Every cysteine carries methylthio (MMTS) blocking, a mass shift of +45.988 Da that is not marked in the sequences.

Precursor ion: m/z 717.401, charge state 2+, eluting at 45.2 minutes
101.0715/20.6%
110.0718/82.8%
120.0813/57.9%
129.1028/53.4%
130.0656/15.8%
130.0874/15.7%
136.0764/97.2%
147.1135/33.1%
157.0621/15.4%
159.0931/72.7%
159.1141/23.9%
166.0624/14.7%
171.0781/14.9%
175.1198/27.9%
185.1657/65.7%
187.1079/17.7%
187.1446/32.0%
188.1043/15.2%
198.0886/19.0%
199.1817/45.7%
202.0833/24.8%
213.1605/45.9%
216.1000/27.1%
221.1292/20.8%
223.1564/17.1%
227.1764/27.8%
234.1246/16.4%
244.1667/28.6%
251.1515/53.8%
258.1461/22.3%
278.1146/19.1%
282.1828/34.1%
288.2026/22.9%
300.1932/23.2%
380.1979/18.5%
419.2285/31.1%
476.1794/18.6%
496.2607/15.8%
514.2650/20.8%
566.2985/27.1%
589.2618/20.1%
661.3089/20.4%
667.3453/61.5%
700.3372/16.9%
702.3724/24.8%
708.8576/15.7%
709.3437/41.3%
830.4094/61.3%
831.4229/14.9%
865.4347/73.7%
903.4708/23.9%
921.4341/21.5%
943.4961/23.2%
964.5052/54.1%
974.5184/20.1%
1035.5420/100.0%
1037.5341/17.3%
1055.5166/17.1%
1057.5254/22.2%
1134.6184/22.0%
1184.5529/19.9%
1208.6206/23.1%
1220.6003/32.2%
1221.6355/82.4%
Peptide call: VLSVAVYNHYLR
Assignment confidence: very strong, 99%
Could also be: none found
Theoretical neutral mass: 1432.7827 Da | Intensity explained: 37% | Backbone bonds with an ion: 8 of 11 | Protein: ATP-dependent clpX-like chaperone, mitochondrial (MCX1, P38323) | Location: 59-70 | Observed mass: 1432.787 Da | Order not fixed by the main ion series: V1-L2, N8-Y10
Assignments:
mz,ion
110.0718,H immonium
136.0764,Y immonium
175.1198,y1
185.1657,a2
213.1605,b2
258.1461,int SVA
282.1828,b3-H2O
288.2026,y2
300.1932,b3
702.3724,y5
865.4347,y6
964.5052,y7
1035.5420,y8
1134.6184,y9
1221.6355,y10

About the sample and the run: Sampled organism(s): Saccharomyces cerevisiae. The protease here was trypsin.